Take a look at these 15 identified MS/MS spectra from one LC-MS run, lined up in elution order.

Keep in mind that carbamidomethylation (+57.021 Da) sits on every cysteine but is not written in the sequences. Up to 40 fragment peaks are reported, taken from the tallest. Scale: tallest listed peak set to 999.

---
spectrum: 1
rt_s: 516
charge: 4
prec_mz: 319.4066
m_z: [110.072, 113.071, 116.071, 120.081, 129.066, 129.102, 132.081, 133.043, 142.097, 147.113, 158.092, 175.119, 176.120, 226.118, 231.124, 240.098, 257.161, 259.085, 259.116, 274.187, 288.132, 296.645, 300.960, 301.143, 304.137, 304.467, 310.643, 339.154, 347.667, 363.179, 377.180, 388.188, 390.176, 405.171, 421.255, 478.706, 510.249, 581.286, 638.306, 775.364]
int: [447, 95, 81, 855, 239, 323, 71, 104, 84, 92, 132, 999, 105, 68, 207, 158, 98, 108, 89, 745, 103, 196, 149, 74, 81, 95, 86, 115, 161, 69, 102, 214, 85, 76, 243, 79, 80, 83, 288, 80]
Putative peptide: QQDKHGCFVR (very strong)
Modifications: only the fixed ones; Organism: Salmo salar; Precursor neutral mass: 1273.597 Da; Stretches of unproven order: Q1-K4
Peak assignments: [(175.119, "y1"), (120.081, "F immonium"), (274.187, "y2"), (110.072, "H immonium"), (638.306, "y5"), (421.255, "y3"), (388.188, "y6 2+"), (347.667, "b6 2+"), (240.098, "b2-NH3"), (158.092, "y1-NH3"), (339.154, "b6-NH3 2+"), (176.120, "y1 13C"), (133.043, "C(cam) immonium"), (257.161, "y2-NH3"), (310.643, "b5-NH3 2+"), (581.286, "y4"), (775.364, "y6")]

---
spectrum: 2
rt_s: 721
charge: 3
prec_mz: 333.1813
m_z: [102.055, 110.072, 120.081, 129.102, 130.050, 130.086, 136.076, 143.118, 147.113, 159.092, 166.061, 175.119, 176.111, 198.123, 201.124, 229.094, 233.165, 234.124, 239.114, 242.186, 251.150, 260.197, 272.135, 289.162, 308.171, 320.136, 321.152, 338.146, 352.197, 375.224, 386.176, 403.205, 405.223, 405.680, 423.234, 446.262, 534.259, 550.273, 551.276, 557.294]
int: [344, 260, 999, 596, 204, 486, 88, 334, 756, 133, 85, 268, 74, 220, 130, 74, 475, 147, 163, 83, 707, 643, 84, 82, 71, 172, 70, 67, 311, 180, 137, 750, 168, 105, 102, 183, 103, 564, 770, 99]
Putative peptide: LHTAEADLK (very strong)
Modifications: none; Organism: Salmo salar; Precursor neutral mass: 996.522 Da; Stretches of unproven order: L1-H2
Peak assignments: [(147.113, "y1"), (251.150, "b2"), (260.197, "y2"), (129.102, "y1-H2O"), (130.086, "y1-NH3"), (102.055, "E immonium"), (352.197, "b3"), (110.072, "H immonium"), (446.262, "y4"), (375.224, "y3"), (405.223, "b4-H2O"), (423.234, "b4"), (557.294, "y5-H2O"), (242.186, "y2-H2O")]

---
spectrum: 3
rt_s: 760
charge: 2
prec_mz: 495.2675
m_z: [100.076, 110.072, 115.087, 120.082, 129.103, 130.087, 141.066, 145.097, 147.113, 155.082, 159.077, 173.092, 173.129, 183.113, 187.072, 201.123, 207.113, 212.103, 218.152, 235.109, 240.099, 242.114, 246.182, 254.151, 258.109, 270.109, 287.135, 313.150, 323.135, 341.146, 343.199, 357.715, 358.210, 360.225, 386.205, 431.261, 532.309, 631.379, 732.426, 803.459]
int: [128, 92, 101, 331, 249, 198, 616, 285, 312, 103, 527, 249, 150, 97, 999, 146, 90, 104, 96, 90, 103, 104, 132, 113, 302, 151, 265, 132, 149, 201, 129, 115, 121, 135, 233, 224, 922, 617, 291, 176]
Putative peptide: ADATVTANVK (very strong)
Modifications: none; Precursor neutral mass: 988.520 Da; Stretches of unproven order: A1-D2
Peak assignments: [(187.072, "b2"), (532.309, "y5"), (631.379, "y6"), (159.077, "a2"), (147.113, "y1"), (258.109, "b3"), (732.426, "y7"), (145.097, "int AT-CO"), (287.135, "int TAN"), (129.103, "y1-H2O"), (173.092, "int AT"), (386.205, "int VTAN"), (431.261, "y4"), (341.146, "b4-H2O"), (130.087, "y1-NH3"), (803.459, "y8"), (173.129, "int TV-CO"), (201.123, "int TV"), (360.225, "y3"), (246.182, "y2"), (343.199, "y3-NH3"), (357.715, "y7-H2O 2+"), (240.099, "b3-H2O"), (155.082, "int AT-H2O"), (183.113, "int TV-H2O")]

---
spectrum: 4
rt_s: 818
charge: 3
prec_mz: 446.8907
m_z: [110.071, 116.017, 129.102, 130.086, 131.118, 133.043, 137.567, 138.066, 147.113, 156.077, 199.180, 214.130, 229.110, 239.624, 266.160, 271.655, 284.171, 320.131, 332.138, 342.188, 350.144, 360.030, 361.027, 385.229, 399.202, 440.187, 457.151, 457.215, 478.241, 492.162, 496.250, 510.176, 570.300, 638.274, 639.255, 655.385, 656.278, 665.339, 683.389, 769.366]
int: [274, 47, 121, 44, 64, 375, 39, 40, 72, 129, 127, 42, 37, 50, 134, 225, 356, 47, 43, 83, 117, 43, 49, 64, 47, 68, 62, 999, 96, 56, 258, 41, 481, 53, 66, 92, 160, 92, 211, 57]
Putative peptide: RGQDILCPDHK (very strong)
Modifications: only the fixed ones; Organism: Salmo salar; Precursor neutral mass: 1337.650 Da; Stretches of unproven order: R1-G2
Peak assignments: [(457.215, "b4"), (570.300, "b5"), (133.043, "C(cam) immonium"), (284.171, "y2"), (110.071, "H immonium"), (496.250, "y4"), (683.389, "b6"), (656.278, "y5"), (266.160, "y2-H2O"), (129.102, "y1-H2O"), (350.144, "int PDH"), (478.241, "y4-H2O"), (655.385, "a6"), (342.188, "b3"), (147.113, "y1"), (440.187, "b4-NH3"), (639.255, "y5-NH3"), (769.366, "y6"), (638.274, "y5-H2O"), (239.624, "y4-H2O 2+"), (320.131, "y5-NH3 2+"), (399.202, "y3"), (130.086, "y1-NH3"), (214.130, "b2"), (510.176, "int CPDH"), (229.110, "b4 2+")]

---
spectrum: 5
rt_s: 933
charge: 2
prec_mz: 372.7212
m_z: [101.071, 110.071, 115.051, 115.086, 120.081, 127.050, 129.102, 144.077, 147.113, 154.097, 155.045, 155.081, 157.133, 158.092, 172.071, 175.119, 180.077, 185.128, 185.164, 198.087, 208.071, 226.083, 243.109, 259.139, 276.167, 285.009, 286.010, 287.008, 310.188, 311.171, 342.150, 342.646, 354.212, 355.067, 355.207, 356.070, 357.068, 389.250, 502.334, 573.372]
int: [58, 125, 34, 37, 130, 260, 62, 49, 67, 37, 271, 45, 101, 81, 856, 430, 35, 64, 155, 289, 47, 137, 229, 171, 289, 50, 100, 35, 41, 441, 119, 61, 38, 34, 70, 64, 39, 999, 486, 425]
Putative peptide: GNALLTR (very strong)
Modifications: none; Organism: Salmo salar; Precursor neutral mass: 743.428 Da; Stretches of unproven order: G1-N2
Peak assignments: [(389.250, "y3"), (172.071, "b2"), (502.334, "y4"), (175.119, "y1"), (573.372, "y5"), (276.167, "y2"), (155.045, "b2-NH3"), (243.109, "b3"), (259.139, "y2-NH3"), (226.083, "b3-NH3"), (157.133, "int AL-CO"), (158.092, "y1-NH3"), (185.128, "int AL"), (144.077, "a2")]

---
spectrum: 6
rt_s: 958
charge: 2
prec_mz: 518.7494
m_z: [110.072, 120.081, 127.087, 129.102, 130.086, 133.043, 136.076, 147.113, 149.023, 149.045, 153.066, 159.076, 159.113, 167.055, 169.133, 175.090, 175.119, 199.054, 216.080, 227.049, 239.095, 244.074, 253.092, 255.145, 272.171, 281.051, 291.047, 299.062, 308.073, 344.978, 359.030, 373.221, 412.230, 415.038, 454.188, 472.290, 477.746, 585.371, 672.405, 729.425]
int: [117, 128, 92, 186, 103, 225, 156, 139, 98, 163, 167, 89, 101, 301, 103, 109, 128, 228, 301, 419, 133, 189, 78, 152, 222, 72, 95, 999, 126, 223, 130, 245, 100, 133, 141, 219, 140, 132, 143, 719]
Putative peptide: CM[Oxidation]GSLVTPR (very strong)
Modifications: oxidation on M2; Organism: Salmo salar; Precursor neutral mass: 1035.484 Da; Stretches of unproven order: C1-M2
Peak assignments: [(729.425, "y7"), (373.221, "y3"), (133.043, "a1"), (272.171, "y2"), (472.290, "y4"), (244.074, "b2-CH4SO"), (255.145, "y2-NH3"), (672.405, "y6"), (585.371, "y5"), (175.119, "y1"), (308.073, "b2")]

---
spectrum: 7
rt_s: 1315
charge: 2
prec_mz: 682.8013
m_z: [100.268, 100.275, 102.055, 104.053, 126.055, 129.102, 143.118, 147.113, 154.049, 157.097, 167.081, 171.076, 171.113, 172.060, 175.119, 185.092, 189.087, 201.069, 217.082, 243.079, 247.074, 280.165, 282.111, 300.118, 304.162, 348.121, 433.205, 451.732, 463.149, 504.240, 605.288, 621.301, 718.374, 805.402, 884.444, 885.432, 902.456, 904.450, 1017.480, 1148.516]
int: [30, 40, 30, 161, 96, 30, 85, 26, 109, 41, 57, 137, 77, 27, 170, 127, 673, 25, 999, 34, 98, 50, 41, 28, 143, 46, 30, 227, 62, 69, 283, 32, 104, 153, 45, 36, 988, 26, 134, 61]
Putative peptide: SEMDPSITAEER (very strong)
Modifications: none; Organism: Salmo salar; Precursor neutral mass: 1363.588 Da; Stretches of unproven order: S1-E2
Peak assignments: [(217.082, "b2"), (902.456, "y8"), (189.087, "a2"), (605.288, "y5"), (451.732, "y8 2+"), (175.119, "y1"), (104.053, "M immonium"), (805.402, "y7"), (304.162, "y2"), (1017.480, "y9"), (185.092, "int PS"), (718.374, "y6"), (247.074, "int MD"), (504.240, "y4"), (463.149, "b4"), (1148.516, "y10"), (167.081, "int PS-H2O"), (348.121, "b3"), (884.444, "y8-H2O"), (157.097, "int PS-CO"), (885.432, "y8-NH3"), (433.205, "y3"), (102.055, "E immonium"), (300.118, "int DPS")]

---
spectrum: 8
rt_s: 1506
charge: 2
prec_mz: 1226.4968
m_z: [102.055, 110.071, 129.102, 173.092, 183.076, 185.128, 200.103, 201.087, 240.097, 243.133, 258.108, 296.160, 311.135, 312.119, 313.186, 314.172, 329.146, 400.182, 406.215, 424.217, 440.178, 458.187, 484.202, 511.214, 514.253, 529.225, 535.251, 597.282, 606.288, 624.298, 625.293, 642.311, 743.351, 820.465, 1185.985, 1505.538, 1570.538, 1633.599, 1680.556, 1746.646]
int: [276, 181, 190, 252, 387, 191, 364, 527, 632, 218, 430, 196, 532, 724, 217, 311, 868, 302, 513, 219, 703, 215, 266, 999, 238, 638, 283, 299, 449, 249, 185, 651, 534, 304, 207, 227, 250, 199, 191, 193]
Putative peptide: EAEQALLQCCDM[Oxidation]EDHAECVK (strong)
Modifications: oxidation on M12; Precursor neutral mass: 2450.979 Da; Stretches of unproven order: E1-A2, E3-Q4, L7-D14, C18-K20
Peak assignments: [(511.214, "b5-H2O"), (329.146, "int AEQ"), (312.119, "b3-H2O"), (440.178, "b4-H2O"), (642.311, "b6"), (529.225, "b5"), (240.097, "int EQ-H2O"), (743.351, "y6"), (311.135, "int AEQ-H2O"), (201.087, "b2"), (406.215, "y3"), (606.288, "y5"), (258.108, "int EQ"), (183.076, "b2-H2O"), (200.103, "int QA"), (400.182, "int AEQA"), (535.251, "y4"), (102.055, "a1"), (173.092, "a2"), (624.298, "b6-H2O"), (1505.538, "y12-CH4SO"), (313.186, "int QAL"), (458.187, "b4"), (1633.599, "y13-CH4SO"), (185.128, "int AL"), (1680.556, "y13-NH3"), (129.102, "y1-H2O"), (625.293, "b6-NH3"), (110.071, "H immonium")]

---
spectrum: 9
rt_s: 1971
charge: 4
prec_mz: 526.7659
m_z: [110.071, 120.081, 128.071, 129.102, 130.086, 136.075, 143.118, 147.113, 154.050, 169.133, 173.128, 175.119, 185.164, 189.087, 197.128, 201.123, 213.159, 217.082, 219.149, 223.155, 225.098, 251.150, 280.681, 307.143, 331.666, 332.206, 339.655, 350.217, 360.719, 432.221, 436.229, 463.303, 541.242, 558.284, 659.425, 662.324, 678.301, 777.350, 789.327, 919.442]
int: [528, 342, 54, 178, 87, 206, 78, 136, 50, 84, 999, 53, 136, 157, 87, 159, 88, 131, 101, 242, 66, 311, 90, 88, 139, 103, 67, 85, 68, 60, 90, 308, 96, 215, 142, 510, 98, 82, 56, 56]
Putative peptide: SLSETHANKLFVDPENFR (strong)
Modifications: none; Precursor neutral mass: 2103.034 Da; Stretches of unproven order: S1-L2, S3-V12, P14-E15, N16-F17
Peak assignments: [(173.128, "a2"), (110.071, "H immonium"), (662.324, "y5"), (120.081, "F immonium"), (201.123, "b2"), (189.087, "int SE-CO"), (331.666, "y5 2+"), (217.082, "int SE"), (436.229, "y3"), (777.350, "y6"), (175.119, "y1")]
Another precursor seems to contribute: HLVLPVIQHSFCK, charge 3, m/z 526.62; its peaks: y1 147.113, b2 251.150, y2 307.143, b3 350.217, b4 463.303, y4 541.242, b6 659.425, y5 678.301, y7 919.442

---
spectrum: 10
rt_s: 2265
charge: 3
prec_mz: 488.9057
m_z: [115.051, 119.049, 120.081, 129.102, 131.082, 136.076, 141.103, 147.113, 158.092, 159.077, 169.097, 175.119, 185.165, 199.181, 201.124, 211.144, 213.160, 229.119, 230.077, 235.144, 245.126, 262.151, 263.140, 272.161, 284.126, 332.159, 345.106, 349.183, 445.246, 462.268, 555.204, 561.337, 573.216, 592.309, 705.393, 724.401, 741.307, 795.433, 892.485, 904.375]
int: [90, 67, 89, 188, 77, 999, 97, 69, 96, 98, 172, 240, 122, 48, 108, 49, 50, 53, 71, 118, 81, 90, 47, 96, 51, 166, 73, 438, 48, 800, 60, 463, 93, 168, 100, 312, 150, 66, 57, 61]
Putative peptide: GGDDLDPAYVLSSR (very strong)
Modifications: none; Organism: Salmo salar; Precursor neutral mass: 1463.695 Da; Stretches of unproven order: L5-D6
Peak assignments: [(136.076, "Y immonium"), (462.268, "y4"), (561.337, "y5"), (349.183, "y3"), (724.401, "y6"), (175.119, "y1"), (169.097, "int PA"), (332.159, "y3-NH3"), (741.307, "b8"), (185.165, "int VL-CO"), (235.144, "int YV-CO"), (201.124, "int LS"), (141.103, "int PA-CO"), (158.092, "y1-NH3"), (573.216, "b6"), (262.151, "y2"), (115.051, "b2"), (245.126, "y2-NH3"), (345.106, "b4"), (230.077, "b3"), (795.433, "y7"), (904.375, "b9"), (555.204, "b6-H2O"), (892.485, "y8"), (229.119, "int DL"), (284.126, "int DPA"), (213.160, "int VL"), (445.246, "y4-NH3"), (263.140, "int YV")]

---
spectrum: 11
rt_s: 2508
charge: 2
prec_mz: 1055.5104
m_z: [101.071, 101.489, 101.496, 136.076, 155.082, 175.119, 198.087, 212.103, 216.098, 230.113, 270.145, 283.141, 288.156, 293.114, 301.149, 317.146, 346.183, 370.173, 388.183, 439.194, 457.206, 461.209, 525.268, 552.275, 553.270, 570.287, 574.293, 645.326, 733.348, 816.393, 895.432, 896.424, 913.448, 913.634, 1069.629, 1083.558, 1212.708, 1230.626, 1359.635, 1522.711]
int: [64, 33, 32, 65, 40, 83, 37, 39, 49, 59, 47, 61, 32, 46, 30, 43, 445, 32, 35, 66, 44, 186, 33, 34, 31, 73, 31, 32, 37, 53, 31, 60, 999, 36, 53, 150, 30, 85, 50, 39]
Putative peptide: ATQSSLYEFGIPGNAIDGNR (very strong)
Modifications: none; Organism: Salmo salar; Precursor neutral mass: 2109.006 Da; Stretches of unproven order: A1-Q3, S5-L6, Y7-E8, G10-I11, G13-N14, G18-N19
Peak assignments: [(913.448, "y9"), (346.183, "y3"), (461.209, "y4"), (1083.558, "y11"), (1230.626, "y12"), (175.119, "y1"), (570.287, "b6-H2O"), (136.076, "Y immonium"), (101.071, "Q immonium"), (283.141, "b3-H2O"), (896.424, "y9-NH3"), (230.113, "int TQ"), (816.393, "y8"), (216.098, "int QS"), (270.145, "int SSL-H2O"), (293.114, "int YE"), (457.206, "b5-H2O"), (317.146, "int TQS"), (155.082, "b2-H2O"), (212.103, "int TQ-H2O"), (1522.711, "y14"), (733.348, "b7-H2O"), (198.087, "int QS-H2O"), (388.183, "b4"), (645.326, "y6"), (288.156, "int SSL"), (370.173, "b4-H2O"), (895.432, "y9-H2O"), (574.293, "y5"), (301.149, "b3")]

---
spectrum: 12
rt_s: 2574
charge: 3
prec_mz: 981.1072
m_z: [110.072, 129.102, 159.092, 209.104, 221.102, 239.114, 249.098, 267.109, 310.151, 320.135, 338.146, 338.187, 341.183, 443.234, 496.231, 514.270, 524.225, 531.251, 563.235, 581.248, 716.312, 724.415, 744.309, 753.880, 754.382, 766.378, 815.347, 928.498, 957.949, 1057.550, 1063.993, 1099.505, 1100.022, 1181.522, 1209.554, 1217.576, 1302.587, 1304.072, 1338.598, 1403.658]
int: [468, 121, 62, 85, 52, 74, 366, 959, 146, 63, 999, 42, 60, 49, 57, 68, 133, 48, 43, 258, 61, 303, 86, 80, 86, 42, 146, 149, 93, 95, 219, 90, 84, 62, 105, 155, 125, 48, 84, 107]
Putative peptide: [Acetyl]-SHAWGYAPDNGPDKWCEGFPIANGPR (very strong)
Modifications: acetylation on the N-terminus; Organism: Salmo salar; Precursor neutral mass: 2940.300 Da; Stretches of unproven order: S1-H2, P8-D9, N10-D13, G18-F19, P20-I21, N23-R26
Peak assignments: [(338.146, "b3"), (267.109, "b2"), (110.072, "H immonium"), (249.098, "b2-H2O"), (724.415, "y7"), (581.248, "b5"), (1063.993, "y19 2+"), (1217.576, "y11"), (928.498, "y9"), (815.347, "b7"), (310.151, "a3"), (524.225, "b4"), (1302.587, "y23 2+"), (1403.658, "y12"), (1209.554, "y22 2+"), (1057.550, "y10"), (957.949, "y17 2+"), (1099.505, "y20 2+"), (744.309, "b6"), (209.104, "int HA"), (239.114, "a2"), (514.270, "y5"), (320.135, "b3-H2O"), (159.092, "W immonium"), (716.312, "a6"), (341.183, "int PDK"), (496.231, "a4"), (443.234, "y4"), (563.235, "b5-H2O"), (766.378, "y13 2+")]

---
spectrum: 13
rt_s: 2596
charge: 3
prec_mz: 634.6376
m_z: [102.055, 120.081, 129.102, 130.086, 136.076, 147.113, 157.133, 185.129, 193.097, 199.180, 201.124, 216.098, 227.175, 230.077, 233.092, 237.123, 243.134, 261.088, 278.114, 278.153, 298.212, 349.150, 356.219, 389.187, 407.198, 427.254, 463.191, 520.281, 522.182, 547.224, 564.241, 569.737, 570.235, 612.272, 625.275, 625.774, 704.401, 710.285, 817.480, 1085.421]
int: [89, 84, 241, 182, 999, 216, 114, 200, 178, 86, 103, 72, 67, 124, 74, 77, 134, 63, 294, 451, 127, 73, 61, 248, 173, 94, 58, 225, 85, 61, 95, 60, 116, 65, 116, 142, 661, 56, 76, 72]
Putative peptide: YNANTYENDIALIEMK (very strong)
Modifications: none; Organism: Salmo salar; Precursor neutral mass: 1900.891 Da; Stretches of unproven order: Y1-N2, Y6-D9, A11-L12
Peak assignments: [(136.076, "Y immonium"), (704.401, "y6"), (278.153, "y2"), (278.114, "b2"), (389.187, "y3-H2O"), (129.102, "y1-H2O"), (520.281, "y4"), (147.113, "y1"), (185.129, "int IA"), (130.086, "y1-NH3"), (407.198, "y3"), (243.134, "int IE"), (298.212, "int IAL"), (230.077, "int ND"), (157.133, "int IA-CO"), (564.241, "b5"), (427.254, "int ALIE"), (102.055, "E immonium"), (199.180, "int LI-CO"), (522.182, "int YEND"), (817.480, "y7"), (349.150, "b3"), (1085.421, "b9"), (216.098, "int NT"), (227.175, "int LI"), (261.088, "b2-NH3"), (356.219, "int LIE"), (463.191, "b4"), (710.285, "b6-NH3")]

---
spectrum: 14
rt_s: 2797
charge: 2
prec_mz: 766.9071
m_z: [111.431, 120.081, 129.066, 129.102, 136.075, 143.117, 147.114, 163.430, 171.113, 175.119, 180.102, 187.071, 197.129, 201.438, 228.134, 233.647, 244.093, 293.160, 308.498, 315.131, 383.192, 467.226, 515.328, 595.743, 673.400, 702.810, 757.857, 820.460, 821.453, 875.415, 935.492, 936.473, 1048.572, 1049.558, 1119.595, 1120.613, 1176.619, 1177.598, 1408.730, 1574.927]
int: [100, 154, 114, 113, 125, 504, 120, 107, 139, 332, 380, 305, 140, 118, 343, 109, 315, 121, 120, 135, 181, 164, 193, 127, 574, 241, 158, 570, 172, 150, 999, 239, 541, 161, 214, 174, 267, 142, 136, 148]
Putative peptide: GLGEGALDFGTGGLLR (very strong)
Modifications: none; Organism: Salmo salar; Precursor neutral mass: 1531.800 Da; Stretches of unproven order: G1-L2, G10-T11, G12-L15
Peak assignments: [(935.492, "y9"), (673.400, "y7"), (820.460, "y8"), (1048.572, "y10"), (143.117, "a2"), (228.134, "b3"), (175.119, "y1"), (244.093, "int GEG"), (187.071, "int GE"), (1176.619, "y12"), (1119.595, "y11"), (515.328, "y5"), (467.226, "b6-H2O"), (120.081, "F immonium"), (171.113, "b2"), (315.131, "int GEGA"), (129.066, "int GA")]

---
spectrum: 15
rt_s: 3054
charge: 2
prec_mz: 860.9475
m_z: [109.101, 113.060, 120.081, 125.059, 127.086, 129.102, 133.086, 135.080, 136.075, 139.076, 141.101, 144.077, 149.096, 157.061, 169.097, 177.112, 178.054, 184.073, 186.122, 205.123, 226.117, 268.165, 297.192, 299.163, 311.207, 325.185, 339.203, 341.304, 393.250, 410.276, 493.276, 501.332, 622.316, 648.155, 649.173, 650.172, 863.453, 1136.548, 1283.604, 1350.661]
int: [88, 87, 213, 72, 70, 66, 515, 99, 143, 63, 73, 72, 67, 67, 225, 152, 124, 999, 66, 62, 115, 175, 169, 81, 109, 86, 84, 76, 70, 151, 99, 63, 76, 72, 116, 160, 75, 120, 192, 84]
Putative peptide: LGPAVFSADIQEAFQK (strong)
Modifications: none; Precursor neutral mass: 1719.880 Da; Stretches of unproven order: L1-P3, S7-D9, I10-Q11, A13-K16
Peak assignments: [(120.081, "F immonium"), (1283.604, "y11"), (268.165, "b3"), (1136.548, "y10"), (311.207, "a4"), (493.276, "y4"), (339.203, "b4"), (622.316, "y5"), (863.453, "y7"), (129.102, "y1-H2O")]

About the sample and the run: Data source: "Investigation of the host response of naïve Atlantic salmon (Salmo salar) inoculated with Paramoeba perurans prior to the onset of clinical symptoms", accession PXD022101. The origin of the sample is Salmo salar. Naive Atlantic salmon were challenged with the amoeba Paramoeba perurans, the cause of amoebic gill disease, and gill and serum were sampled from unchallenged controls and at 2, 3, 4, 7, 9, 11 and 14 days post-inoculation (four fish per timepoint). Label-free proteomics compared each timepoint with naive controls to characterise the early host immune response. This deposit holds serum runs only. The sample: material: blood serum. Proteins were digested with trypsin. These are HCD spectra acquired on Q Exactive.